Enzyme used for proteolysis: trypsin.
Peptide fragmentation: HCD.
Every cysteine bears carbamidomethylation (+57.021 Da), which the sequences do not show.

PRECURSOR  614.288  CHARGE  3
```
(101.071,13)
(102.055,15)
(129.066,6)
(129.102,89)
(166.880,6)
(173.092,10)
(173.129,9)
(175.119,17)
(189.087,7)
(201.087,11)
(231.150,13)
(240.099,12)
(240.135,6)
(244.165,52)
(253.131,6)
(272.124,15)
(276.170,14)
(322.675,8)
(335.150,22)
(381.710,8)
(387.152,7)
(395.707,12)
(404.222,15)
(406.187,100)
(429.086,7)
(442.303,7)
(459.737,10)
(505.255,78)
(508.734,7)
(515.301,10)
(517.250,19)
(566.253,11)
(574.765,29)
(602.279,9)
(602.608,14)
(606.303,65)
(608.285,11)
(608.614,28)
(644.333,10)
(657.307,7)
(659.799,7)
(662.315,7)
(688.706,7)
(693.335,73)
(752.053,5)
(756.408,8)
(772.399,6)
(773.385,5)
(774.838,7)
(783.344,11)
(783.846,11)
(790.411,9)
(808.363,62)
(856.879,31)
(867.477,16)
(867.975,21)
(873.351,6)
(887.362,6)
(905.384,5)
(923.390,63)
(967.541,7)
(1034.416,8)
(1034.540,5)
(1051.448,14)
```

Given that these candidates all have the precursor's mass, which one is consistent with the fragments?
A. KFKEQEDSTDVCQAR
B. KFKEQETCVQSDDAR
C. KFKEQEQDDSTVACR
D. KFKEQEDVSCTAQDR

Candidate C: KFKEQEQDDSTVACR. A count of matched b and y ions gives 7 for A, 7 for B, 18 for C and 7 for D.

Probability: 0.99
Fragment assignments: 101.071 immonium Q | 102.055 immonium E | 175.119 y1 | 189.087 int(ST) | 253.131 y4²⁺ | 276.170 b2 | 322.675 b5-NH3²⁺ | 335.150 y2 | 387.152 int(EQE) | 395.707 b6²⁺ | 406.187 y3 | 459.737 b7²⁺ | 505.255 y4 | 508.734 b8-NH3²⁺ | 515.301 b4-H2O | 517.250 b8²⁺ | 566.253 b9-NH3²⁺ | 574.765 b9²⁺ | 606.303 y5 | 608.285 prec-H2O³⁺ | 608.614 prec-NH3³⁺ | 659.799 b11-H2O²⁺ | 693.335 y6 | 772.399 b6-H2O | 773.385 b6-NH3 | 774.838 y13-NH3²⁺ | 783.344 y13²⁺ | 783.846 y13²⁺ M+1 | 790.411 b6 | 808.363 y7 | 856.879 y14²⁺ | 905.384 y8-H2O | 923.390 y8 | 1034.416 y9-NH3 | 1051.448 y9